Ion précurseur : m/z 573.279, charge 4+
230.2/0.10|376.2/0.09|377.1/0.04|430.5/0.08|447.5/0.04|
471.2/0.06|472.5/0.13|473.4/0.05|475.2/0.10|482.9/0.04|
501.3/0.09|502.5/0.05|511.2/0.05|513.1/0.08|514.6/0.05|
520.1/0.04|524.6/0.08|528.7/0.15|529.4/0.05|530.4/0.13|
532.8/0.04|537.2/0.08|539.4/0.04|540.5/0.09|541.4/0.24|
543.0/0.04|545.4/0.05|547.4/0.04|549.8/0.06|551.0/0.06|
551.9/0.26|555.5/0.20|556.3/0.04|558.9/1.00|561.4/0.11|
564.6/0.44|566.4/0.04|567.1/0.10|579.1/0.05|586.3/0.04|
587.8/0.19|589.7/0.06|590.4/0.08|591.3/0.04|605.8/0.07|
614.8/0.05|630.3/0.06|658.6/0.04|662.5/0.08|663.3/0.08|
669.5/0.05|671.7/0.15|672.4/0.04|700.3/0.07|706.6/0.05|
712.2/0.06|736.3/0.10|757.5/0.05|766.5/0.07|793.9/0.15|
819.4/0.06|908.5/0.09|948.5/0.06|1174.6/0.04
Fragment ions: 475.2 = y3 +YHR, 590.4 = y4 +D, 819.4 = y6 +DN, 948.5 = y7 +E, 539.4 = y8^2 +E, 1174.6 = y9 +P, 587.8 = y9^2, 766.5 = y10^2 +K[TMT6plex], 501.3 = b3 +[TMT6plex]-EAA, 630.3 = b4 +E, 558.9 = b6^2 +EK[TMT6plex], 671.7 = b8^2 +PE, 736.3 = b9^2 +E, 793.9 = b10^2 +D, 908.5 = b12^2 +ND, 530.4 = y8-H2O^2, 591.3 = y4+i
Rank 1: [TMT6plex]-EAAEEK[TMT6plex]PEEDNDYHR
Confidence: 99%
Also possible: none in contention
Formula: C91[13C]8H150N24[15N]2O36
Matched intensity: 39%
Bonds covered: 10 of 14
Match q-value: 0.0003
Protein's organism: Homo sapiens
Observed mass: 2289.087 Da

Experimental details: Sample organism: Homo sapiens. Conditions of this sample: fraction: 2. Proteolytic enzyme: trypsin. The peptide ions were fragmented by CID; the mass spectrometer was Orbitrap Fusion Lumos. Fragment m/z values are accurate only to about 0.5.